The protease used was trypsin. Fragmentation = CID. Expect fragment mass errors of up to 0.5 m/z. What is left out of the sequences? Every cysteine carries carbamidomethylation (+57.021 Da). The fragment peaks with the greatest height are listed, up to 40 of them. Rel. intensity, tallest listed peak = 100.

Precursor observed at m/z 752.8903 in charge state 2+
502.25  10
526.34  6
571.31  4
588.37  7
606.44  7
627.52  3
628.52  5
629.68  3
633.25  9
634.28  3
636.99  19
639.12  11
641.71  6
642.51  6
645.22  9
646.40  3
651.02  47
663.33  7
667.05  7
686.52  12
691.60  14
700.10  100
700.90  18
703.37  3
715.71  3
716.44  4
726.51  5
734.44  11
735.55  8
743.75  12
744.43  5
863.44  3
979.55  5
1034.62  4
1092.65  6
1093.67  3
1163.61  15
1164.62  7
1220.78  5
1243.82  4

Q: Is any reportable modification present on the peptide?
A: None.

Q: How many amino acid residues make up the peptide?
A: A total of 14 residues.

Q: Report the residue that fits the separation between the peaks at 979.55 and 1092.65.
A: Gap 113.10: leucine or isoleucine (L/I), residue mass 113.08.

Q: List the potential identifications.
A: VELENGHTVLAHVS
Confidence: 0.99
Also possible: none

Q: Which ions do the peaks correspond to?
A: b12++ at 651.02 | y11 or b11 at 1163.61 | b13-H2O++ at 691.60 | p-H2O++ at 743.75 | y12++ at 639.12 | y5 at 526.34 | b6 at 642.51 | b10 at 1092.65 | y7 at 726.51 | b9 at 979.55 | y10 at 1034.62 | y13++ at 703.37 | b10 13C at 1093.67

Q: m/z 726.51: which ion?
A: The peak at m/z 726.51 is the ion y7, which here means the last 7 residues (TVLAHVS), charge 1+.

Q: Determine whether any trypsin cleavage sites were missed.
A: No missed cleavages.